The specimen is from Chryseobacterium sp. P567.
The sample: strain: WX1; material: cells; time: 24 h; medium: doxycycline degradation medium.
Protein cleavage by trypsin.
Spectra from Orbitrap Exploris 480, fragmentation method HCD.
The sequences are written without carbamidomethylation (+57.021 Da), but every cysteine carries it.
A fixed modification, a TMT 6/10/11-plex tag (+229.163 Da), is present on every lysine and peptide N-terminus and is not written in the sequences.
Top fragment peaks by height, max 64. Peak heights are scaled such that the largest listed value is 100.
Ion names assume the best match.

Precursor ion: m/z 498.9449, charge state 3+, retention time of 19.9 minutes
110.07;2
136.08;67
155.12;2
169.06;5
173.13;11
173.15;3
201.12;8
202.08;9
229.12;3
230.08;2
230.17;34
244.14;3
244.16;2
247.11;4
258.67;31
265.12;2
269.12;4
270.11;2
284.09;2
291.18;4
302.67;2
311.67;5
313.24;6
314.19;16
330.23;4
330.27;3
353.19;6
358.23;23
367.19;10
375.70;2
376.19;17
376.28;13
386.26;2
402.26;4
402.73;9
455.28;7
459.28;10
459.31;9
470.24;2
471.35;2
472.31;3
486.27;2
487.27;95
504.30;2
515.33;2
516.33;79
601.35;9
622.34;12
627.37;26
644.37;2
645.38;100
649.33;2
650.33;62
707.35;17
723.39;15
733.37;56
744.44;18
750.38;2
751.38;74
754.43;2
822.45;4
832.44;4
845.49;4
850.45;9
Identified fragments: y_1 +K at 376.28, y_2 +T[Dehydrated] at 459.31, y_3 +G at 516.33, y_3^2 at 258.67, y_4 +E at 645.38, y_5 +V at 744.44, y_6 +T at 845.49, b_1 +Q at 358.23, b_2 +E at 487.27, b_3 +Y at 650.33, b_4 +T at 751.38, b_5 +V at 850.45, y_4-18 at 627.37, y_4-18^2 at 314.19, b_2-17 at 470.24, b_4-18 at 733.37, b_5-18 at 832.44, a_1 at 330.23, a_2 at 459.28, a_3 at 622.34, a_4 at 723.39, a_5 at 822.45, int TV-28 at 173.13, int TV at 201.12, int VE at 229.12, int YT-18 at 247.11, int YT at 265.12, int EGT[Dehydrated] at 270.11, Imm-Y at 136.08, intact tag at 230.17
Shortlist: {"QEYTVEGT[Dehydrated]K": "90%"}
Formula: C61[13C]8H109N13[15N]2O21 | Explained intensity: 84% | Protein: Hemin ABC transporter substrate-binding protein (EU348_08890, A0A411DLP3) | Measured neutral mass: 1493.813 Da | Order taken from the database: none